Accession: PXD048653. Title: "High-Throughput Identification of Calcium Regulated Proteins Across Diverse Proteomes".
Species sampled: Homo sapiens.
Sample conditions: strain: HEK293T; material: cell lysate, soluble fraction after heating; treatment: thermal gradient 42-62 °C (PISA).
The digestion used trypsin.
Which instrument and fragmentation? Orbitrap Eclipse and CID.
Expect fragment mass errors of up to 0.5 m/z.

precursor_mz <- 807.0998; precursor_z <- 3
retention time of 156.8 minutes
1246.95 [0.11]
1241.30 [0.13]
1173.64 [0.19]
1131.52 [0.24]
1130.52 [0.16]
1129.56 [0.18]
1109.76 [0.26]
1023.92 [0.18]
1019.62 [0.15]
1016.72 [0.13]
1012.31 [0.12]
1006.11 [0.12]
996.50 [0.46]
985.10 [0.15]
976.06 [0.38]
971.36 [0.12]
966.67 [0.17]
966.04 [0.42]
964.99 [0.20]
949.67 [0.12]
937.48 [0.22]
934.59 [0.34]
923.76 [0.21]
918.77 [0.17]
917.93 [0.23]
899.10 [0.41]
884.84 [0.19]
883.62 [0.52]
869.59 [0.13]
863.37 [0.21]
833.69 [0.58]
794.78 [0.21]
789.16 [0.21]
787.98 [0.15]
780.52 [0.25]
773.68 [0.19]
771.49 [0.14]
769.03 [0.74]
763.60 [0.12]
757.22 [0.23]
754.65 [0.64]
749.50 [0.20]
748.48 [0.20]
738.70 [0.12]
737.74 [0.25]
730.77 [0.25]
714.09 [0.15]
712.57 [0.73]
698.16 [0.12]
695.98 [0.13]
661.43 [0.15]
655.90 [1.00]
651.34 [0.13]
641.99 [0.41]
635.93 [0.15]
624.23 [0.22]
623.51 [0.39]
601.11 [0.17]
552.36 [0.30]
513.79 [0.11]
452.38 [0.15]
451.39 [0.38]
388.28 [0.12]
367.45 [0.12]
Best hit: [+304.2071]-GDFLFSSDHLIEMATK[+304.2071] [confident]
Modified residues: a TMTpro tag on the N-terminus and a TMTpro tag on K16; Calculated mass: 2418.2750 Da; Error: +1.1 ppm; Share of listed intensity explained: 42%; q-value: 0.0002; From protein: Unconventional myosin-Ib (MYO1B, O43795); Taxon: Homo sapiens; Residues whose order the peaks leave open: G1-D8
Assignments: y1 (451.39); y2 (552.36); y3 (623.51); y4 (754.65); y5 (883.62); y6 (996.50); y7 (1109.76); y8 (1246.95); b8 (1173.64); b9^2 (655.90); b10^2 (712.57); b12^2 (833.69); b14^2 (934.59); b15^2 (985.10); b15-18^2 (976.06); y8^2 or b3 (624.23); y1+i (452.38)